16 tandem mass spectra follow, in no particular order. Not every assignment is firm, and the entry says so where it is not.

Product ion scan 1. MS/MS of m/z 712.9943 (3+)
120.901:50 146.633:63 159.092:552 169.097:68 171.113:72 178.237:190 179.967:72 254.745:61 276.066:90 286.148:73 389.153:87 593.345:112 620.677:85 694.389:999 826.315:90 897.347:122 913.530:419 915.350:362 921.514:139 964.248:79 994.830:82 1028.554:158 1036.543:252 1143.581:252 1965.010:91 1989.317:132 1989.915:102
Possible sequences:
1. HM[+15.9949]EDLDSAWDNITALYAR | 90%
Modified residues: oxidation on M2 | Explained intensity: 54%
Peak annotations: y5 = 593.35 | y6 = 694.39 | y8 = 921.51 | y9 = 1036.54 | b8 = 915.35 | b7-18 = 826.32 | b8-18 = 897.35 | immonium W = 159.09

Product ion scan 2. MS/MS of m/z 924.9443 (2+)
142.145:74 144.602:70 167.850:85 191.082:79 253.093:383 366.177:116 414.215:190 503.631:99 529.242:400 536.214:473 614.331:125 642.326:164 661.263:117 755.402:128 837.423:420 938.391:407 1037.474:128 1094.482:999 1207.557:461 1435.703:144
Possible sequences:
1. YIHDLLGVSESVC[+57.0215]NDK | 90%
Modified residues: carbamidomethylation on C13 | Explained intensity: 73% | From protein: U3 small nucleolar RNA-associated protein 6 homolog (LOC113497239, A0A7E5VWM0)
Peak annotations: y4 = 536.21 | y8 = 938.39 | y10 = 1094.48 | y11 = 1207.56 | b3 = 414.22 | b4 = 529.24 | b5 = 642.33 | a5 = 614.33 | int HD = 253.09 | int IHD = 366.18

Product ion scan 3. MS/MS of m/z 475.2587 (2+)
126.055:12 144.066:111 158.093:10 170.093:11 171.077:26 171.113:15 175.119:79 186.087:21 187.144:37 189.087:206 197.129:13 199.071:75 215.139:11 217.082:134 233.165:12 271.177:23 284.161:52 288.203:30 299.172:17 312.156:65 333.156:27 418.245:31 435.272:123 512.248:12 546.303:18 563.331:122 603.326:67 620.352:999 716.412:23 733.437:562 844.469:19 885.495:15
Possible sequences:
1. DTLGQFLR | 99%
Modified residues: none | Explained intensity: 91%
Peak annotations: y1 = 175.12 | y2 = 288.20 | y3 = 435.27 | y4 = 563.33 | y5 = 620.35 | y6 = 733.44 | b2 = 217.08 | y1-17 = 158.09 | y2-17 = 271.18 | y3-17 = 418.25 | y4-17 = 546.30 | y5-17 = 603.33 | y6-17 = 716.41 | b2-18 = 199.07 | b3-18 = 312.16 | a2 = 189.09 | int LG = 171.11 | int GQ = 186.09 | int TL-28 = 187.14 | int TL-18 = 197.13 | int TL = 215.14 | int LGQ = 299.17 | int GQF = 333.16

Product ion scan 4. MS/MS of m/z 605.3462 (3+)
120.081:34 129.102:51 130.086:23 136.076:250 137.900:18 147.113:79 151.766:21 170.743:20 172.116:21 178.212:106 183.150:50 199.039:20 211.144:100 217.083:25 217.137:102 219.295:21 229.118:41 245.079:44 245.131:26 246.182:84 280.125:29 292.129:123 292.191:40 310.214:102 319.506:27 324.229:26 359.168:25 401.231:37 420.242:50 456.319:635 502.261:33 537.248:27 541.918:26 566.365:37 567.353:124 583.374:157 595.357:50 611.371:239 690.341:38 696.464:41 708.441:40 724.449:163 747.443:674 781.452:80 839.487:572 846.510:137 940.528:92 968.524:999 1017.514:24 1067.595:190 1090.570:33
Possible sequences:
1. MIRPILDEVYQPLVK | 99%
Modified residues: none | Explained intensity: 88% | From protein: Nuclear pore complex protein Nup214 (LOC113491935, A0A7E5V9H4)
Peak annotations: y1 = 147.11 | y2 = 246.18 | y4 = 456.32 | y6 = 747.44 | y7 = 846.51 | y9 = 1090.57 | b2 = 245.13 | b3 = 401.23 | b5 = 611.37 | b6 = 724.45 | b7 = 839.49 | b7^2 = 420.24 | b8 = 968.52 | b9 = 1067.60 | y1-18 = 129.10 | y1-17 = 130.09 | y5-17 = 567.35 | a2 = 217.14 | a5 = 583.37 | a6 = 696.46 | a8 = 940.53 | int PI-28 = 183.15 | int PI = 211.14 | int DE-28 = 217.08 | int LD = 229.12 | int DE = 245.08 | int YQ = 292.13 | int PLV = 310.21 | int PIL = 324.23 | immonium Y = 136.08

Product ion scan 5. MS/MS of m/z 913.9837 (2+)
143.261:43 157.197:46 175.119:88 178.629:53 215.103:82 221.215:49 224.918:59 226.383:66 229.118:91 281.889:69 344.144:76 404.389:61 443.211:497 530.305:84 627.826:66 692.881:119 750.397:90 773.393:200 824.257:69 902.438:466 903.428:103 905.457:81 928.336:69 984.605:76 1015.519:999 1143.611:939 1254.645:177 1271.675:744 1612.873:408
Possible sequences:
1. VDLDIQKLENENLQR | 99%
Modified residues: none | Explained intensity: 86% | From protein: Protein claret segregational-like (LOC113506225, A0A7E5WVL1)
Peak annotations: y1 = 175.12 | y4 = 530.31 | y6 = 773.39 | y7 = 902.44 | y8 = 1015.52 | y9 = 1143.61 | y10 = 1271.68 | y11^2 = 692.88 | y12^2 = 750.40 | y13 = 1612.87 | b2 = 215.10 | b4 = 443.21 | y10-17 = 1254.65 | y10-17^2 = 627.83 | int DL = 229.12 | int DLD = 344.14

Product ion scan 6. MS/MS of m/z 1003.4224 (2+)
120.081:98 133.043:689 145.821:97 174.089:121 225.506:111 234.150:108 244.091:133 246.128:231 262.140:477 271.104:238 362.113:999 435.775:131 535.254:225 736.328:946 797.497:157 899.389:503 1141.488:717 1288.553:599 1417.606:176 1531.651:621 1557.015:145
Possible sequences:
1. NSC[+57.0215]LNEFNQYSNC[+57.0215]IDK | 99%
Modified residues: carbamidomethylation on C3 and carbamidomethylation on C13 | Explained intensity: 84% | From protein: NADH dehydrogenase [ubiquinone] 1 alpha subcomplex subunit 8 (LOC113504103, A0A7E5WMV1)
Peak annotations: y2 = 262.14 | y4 = 535.25 | y6 = 736.33 | y7 = 899.39 | y9 = 1141.49 | y10 = 1288.55 | y11 = 1417.61 | y12 = 1531.65 | b3 = 362.11 | a2 = 174.09 | int NE = 244.09 | immonium F = 120.08 | immonium C(cam) = 133.04

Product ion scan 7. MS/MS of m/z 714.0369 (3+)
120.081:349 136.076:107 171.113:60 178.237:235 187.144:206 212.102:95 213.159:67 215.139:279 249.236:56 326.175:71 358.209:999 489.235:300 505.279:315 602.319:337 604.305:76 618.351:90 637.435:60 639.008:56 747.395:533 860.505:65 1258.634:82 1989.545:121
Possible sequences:
1. LTPTIYENFNSIELFPNK | 90%
Modified residues: none | Explained intensity: 67%
Peak annotations: y3 = 358.21 | y4 = 505.28 | y5 = 618.35 | y6 = 747.40 | y7 = 860.51 | b2 = 215.14 | a2 = 187.14 | int PN = 212.10 | immonium F = 120.08 | immonium Y = 136.08

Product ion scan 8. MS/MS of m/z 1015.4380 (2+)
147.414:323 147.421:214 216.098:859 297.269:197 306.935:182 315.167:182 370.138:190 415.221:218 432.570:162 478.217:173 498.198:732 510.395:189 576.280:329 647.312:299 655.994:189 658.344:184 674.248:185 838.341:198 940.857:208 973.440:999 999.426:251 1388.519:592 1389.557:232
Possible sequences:
1. SQLNSLSMAMEASSDDDTK | 60%
2. none of these | 40%
Peak annotations: y4 = 478.22 | y8 = 838.34 | b2 = 216.10

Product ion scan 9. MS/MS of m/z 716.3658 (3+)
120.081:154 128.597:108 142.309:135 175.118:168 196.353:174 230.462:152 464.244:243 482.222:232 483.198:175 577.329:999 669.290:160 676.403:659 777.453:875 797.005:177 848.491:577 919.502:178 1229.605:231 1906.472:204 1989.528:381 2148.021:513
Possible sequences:
1. EEAGIQLVDASDAATVITTSR | 90%
Modified residues: none | Explained intensity: 58% | From protein: Inhibitor of Bruton tyrosine kinase (LOC113505014, A0A7E5WT48)
Peak annotations: y1 = 175.12 | y4 = 464.24 | y5 = 577.33 | y6 = 676.40 | y7 = 777.45 | y8 = 848.49 | b5-18 = 482.22

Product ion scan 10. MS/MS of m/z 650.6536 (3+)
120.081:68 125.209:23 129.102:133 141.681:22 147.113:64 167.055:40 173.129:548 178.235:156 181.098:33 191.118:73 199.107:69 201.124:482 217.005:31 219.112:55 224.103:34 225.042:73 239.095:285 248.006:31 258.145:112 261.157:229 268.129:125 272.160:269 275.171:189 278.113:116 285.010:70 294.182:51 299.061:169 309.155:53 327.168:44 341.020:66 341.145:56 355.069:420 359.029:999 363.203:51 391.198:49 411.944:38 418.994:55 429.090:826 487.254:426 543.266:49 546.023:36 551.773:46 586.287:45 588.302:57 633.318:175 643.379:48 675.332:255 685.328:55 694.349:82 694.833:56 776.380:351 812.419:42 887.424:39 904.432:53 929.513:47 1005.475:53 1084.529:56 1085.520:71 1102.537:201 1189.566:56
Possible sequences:
1. SLAFGSPTSPTQTSTPDQK | 99%
Modified residues: none | Explained intensity: 49% | From protein: Nucleoporin NUP53 (LOC113502270, A0A7E5WGN3)
Peak annotations: y1 = 147.11 | y2 = 275.17 | y4 = 487.25 | y5 = 588.30 | y6 = 675.33 | y7 = 776.38 | y8 = 904.43 | y9 = 1005.48 | y10 = 1102.54 | y10^2 = 551.77 | y11 = 1189.57 | y13^2 = 694.35 | b2 = 201.12 | b3 = 272.16 | y1-18 = 129.10 | y2-17 = 258.15 | y8-17 = 887.42 | y10-18 = 1084.53 | y10-17 = 1085.52 | y10-17^2 = 543.27 | y11-18^2 = 586.29 | y13-18^2 = 685.33 | a2 = 173.13 | int PT-18 = 181.10 | int AF-28 = 191.12 | int PT = 199.11 | int AF = 219.11 | int PTQ-18 = 309.16 | int PTQ = 327.17 | int PDQ = 341.15 | immonium F = 120.08

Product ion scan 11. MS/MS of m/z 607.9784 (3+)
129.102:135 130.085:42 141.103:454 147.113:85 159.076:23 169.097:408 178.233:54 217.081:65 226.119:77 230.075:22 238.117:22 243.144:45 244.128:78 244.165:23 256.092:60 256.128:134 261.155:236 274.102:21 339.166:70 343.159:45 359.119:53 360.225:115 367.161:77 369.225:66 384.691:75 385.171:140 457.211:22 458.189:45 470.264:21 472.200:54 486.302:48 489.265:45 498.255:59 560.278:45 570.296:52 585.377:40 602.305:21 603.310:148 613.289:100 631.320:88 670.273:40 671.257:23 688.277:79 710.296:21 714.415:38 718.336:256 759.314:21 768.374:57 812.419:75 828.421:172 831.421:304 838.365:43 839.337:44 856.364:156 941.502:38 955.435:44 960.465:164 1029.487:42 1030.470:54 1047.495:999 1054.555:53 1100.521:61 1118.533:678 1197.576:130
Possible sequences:
1. RGENIIELEHAEQQR | 90%
Modified residues: none | Explained intensity: 7% | From protein: Zinc metalloproteinase YIL108W isoform X1 (LOC113504649, A0A7E5WQ44)
Peak annotations: y4 = 560.28 | y5 = 631.32 | y6 = 768.37 | y6^2 = 384.69 | b4 = 457.21 | b5 = 570.30 | b7 = 812.42 | b9 = 1054.56 | prec-17^3 = 602.31

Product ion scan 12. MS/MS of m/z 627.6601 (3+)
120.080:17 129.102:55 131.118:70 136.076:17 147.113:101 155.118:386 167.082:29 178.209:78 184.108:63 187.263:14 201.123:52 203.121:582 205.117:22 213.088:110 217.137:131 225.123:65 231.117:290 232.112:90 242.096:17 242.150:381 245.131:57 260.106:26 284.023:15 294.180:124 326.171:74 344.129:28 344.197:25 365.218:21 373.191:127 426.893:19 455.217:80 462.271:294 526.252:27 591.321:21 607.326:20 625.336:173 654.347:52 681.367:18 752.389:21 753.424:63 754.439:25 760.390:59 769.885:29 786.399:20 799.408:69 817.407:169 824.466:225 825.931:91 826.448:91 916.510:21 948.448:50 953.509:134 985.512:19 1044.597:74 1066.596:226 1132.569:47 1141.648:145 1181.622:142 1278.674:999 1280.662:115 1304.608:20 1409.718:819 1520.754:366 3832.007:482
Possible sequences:
1. VMLQMPDLEAKYPAFK | 99%
Modified residues: none | Explained intensity: 72% | From protein: glutathione transferase (LOC113497263, A0A7E5VWQ0)
Peak annotations: y1 = 147.11 | y2 = 294.18 | y3 = 365.22 | y4 = 462.27 | y5 = 625.34 | y6 = 753.42 | y7 = 824.47 | y8 = 953.51 | y9 = 1066.60 | y10 = 1181.62 | y11 = 1278.67 | y12 = 1409.72 | y14^2 = 825.93 | b2 = 231.12 | b3 = 344.20 | y1-18 = 129.10 | y13-17 = 1520.75 | y13-18^2 = 760.39 | a2 = 203.12 | int PD = 213.09 | int ML-28 = 217.14 | int QM-28 = 232.11 | int LQ = 242.15 | int ML = 245.13 | int QM = 260.11 | int PDL = 326.17 | int MPD = 344.13 | int MLQ = 373.19 | int PDLE = 455.22 | int PDLEA = 526.25 | int PDLEAK = 654.35 | immonium F = 120.08 | immonium Y = 136.08

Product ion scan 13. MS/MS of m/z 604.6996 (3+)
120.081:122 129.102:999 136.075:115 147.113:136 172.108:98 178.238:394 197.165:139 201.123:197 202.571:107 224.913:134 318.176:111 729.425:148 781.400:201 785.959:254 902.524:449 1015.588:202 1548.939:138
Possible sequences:
1. KIIEANKLSDVIEIVK | 90%
Modified residues: none | Explained intensity: 55% | From protein: type I protein arginine methyltransferase (LOC113492473, A0A7E5VBR4)
Peak annotations: y1 = 147.11 | y8 = 902.52 | y9 = 1015.59 | y13^2 = 729.43 | y14^2 = 785.96 | y1-18 = 129.10

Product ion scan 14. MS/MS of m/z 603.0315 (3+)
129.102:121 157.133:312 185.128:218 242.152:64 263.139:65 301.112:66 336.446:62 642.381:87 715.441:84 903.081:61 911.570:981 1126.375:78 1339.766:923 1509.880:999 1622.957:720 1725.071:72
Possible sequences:
1. ALLGLGAGDKPVLSQVLR | 90%
Modified residues: none | Explained intensity: 89% | From protein: Protein FAM114A2 (LOC113506397, A0A7E5WXM5)
Peak annotations: y6 = 715.44 | y8 = 911.57 | y13 = 1339.77 | y15 = 1509.88 | y16 = 1622.96 | b2 = 185.13 | a2 = 157.13 | int LGA = 242.15 | int GAGD = 301.11

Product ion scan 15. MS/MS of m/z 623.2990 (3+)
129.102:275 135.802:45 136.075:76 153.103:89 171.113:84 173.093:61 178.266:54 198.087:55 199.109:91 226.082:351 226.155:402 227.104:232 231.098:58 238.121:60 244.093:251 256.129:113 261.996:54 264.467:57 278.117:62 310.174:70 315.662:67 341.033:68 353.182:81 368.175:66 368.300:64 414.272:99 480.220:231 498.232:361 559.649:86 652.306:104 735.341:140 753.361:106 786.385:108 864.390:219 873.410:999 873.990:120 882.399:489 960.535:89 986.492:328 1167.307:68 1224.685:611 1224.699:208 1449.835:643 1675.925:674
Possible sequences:
1. HTGTTPGTEISAQNYYK | 90%
Modified residues: none | Explained intensity: 44% | From protein: MOG interacting and ectopic P-granules protein 1 (LOC113495618, A0A7E5VPI2)
Peak annotations: y2 = 310.17 | y6 = 786.39 | y7 = 873.41 | y8 = 986.49 | b5 = 498.23 | b7 = 652.31 | b8 = 753.36 | b9 = 882.40 | y1-18 = 129.10 | b5-18 = 480.22 | b8-18 = 735.34 | b8-18^2 = 368.18 | b9-18 = 864.39 | int TPG-18 = 238.12 | int TPG = 256.13 | immonium Y = 136.08

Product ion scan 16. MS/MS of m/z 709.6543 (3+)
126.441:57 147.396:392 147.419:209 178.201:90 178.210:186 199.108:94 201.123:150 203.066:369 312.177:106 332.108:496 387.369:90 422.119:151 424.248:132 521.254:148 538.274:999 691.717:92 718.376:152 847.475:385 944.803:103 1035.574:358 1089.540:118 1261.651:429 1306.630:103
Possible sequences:
1. SDEIGC[+57.0215]GM[+15.9949]PETSPIVPEHR | 90%
Modified residues: carbamidomethylation on C6 and oxidation on M8 | Explained intensity: 51% | From protein: Sortilin-related receptor (LOC113495973, A0A7E5VR08)
Peak annotations: y2 = 312.18 | y4 = 538.27 | y7 = 847.48 | y11 = 1261.65 | b2 = 203.07 | b3 = 332.11

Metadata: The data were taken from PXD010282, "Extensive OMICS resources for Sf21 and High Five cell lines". The study covers Spodoptera frugiperda and Trichoplusia ni. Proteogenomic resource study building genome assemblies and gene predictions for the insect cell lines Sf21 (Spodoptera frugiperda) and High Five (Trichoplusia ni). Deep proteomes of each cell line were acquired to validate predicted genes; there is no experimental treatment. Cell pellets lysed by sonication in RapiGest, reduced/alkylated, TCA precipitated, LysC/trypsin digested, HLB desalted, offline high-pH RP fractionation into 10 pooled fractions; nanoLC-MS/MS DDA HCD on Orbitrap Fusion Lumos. The proteins were cleaved with trypsin. Processing: isotope clusters collapsed and converted to charge 1; other peaks left as measured.